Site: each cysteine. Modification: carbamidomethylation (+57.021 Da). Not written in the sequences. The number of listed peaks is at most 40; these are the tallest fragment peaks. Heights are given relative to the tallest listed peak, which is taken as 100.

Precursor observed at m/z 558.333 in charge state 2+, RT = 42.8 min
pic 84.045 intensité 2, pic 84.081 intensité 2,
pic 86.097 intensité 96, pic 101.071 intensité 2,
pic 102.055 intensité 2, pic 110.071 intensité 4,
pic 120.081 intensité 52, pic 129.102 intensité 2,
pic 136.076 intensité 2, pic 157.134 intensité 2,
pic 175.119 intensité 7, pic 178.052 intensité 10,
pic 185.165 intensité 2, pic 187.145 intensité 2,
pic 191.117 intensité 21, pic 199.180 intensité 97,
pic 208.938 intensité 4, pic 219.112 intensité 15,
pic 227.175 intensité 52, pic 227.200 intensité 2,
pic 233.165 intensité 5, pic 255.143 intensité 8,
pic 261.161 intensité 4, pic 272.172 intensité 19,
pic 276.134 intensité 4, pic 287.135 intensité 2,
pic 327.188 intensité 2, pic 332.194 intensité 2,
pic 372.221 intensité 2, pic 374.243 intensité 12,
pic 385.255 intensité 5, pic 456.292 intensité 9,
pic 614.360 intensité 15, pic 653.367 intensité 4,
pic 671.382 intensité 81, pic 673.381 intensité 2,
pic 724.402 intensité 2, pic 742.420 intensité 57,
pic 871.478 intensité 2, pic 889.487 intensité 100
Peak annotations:
y1	175.119
y2	272.172
y3	385.255
y4	456.292
y6	614.360
y7	671.382
y8	742.420
y9	889.487
b2	227.175
b3	374.243
y2-NH3	255.143
y7-H2O	653.367
y7-H2O++	327.188
y8-H2O	724.402
y9-H2O	871.478
a2	199.180
int. FA-CO	191.117
int. FA	219.112
int. IF-CO	233.165
int. IF	261.161
int. FAG	276.134
int. AGGT	287.135
int. IFA	332.194
immonium L/I	86.097
immonium F	120.081
Putative peptide: LIFAGGTAIPR
Match confidence: 99%
Formula: C52H86N14O13
Monoisotopic mass: 1114.6499 Da
From protein: Serine hydroxymethyltransferase (glyA, A0A9R0P762)
Species: Amycolatopsis mediterranei
Measured neutral mass: 1114.651 Da
Residues the ladder does not order: G6-T7

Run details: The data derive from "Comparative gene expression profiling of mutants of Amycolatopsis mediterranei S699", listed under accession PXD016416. Material from Amycolatopsis mediterranei S699 was analysed. Sample details: material: cells. The protein sample was treated with trypsin for digestion. Recorded on Q Exactive.